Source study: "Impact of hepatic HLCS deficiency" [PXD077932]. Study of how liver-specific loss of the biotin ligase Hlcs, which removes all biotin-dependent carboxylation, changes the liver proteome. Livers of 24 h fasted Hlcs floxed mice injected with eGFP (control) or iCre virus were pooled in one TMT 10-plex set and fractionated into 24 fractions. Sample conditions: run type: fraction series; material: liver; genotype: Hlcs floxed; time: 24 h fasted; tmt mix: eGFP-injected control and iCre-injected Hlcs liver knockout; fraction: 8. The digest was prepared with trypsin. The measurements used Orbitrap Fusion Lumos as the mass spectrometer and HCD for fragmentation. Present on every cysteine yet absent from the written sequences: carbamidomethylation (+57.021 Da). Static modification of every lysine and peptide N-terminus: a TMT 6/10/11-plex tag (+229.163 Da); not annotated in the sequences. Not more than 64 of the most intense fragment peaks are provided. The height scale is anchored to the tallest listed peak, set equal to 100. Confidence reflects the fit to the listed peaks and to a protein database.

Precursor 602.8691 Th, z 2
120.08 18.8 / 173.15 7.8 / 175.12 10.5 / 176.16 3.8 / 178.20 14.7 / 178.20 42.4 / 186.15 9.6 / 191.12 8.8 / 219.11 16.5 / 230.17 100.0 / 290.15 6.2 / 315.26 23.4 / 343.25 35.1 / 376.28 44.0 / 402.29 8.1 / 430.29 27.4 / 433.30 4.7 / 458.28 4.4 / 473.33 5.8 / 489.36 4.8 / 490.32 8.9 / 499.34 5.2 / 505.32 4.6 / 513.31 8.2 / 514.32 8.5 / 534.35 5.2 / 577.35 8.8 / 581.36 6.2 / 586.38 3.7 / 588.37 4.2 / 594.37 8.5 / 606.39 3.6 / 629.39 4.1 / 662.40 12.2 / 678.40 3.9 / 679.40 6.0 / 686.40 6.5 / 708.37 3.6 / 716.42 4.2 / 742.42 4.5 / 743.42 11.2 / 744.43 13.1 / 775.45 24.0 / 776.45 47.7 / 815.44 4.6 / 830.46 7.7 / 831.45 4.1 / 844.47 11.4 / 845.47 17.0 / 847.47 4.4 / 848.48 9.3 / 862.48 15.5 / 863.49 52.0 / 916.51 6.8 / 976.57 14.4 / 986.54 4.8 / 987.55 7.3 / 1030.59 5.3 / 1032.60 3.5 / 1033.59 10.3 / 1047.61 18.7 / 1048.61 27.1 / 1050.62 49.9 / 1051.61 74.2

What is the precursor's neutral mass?
(m/z − 1.00728) × 2 = 1203.724 Da.

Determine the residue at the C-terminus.
K (lysine).

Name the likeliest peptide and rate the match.
LSPTSNK, 99%

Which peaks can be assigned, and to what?
ion	m/z
y1	376.28
y2	490.32
y3	577.35
y4	678.40
y5	775.45
y6	862.48
b1	343.25
b2	430.29
y6-H2O	844.47
a1	315.26
a2	402.29
a3	499.34
whole tag	230.17

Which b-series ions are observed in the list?
b1 and b2.

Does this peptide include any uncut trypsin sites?
Zero missed sites.

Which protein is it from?
Tight junction protein 2 (Tjp2, Q9Z0U1), residues 810 to 816.

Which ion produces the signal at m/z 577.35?
You are looking at y3 at m/z 577.35, which corresponds to the last 3 residues (SNK), charge 1+.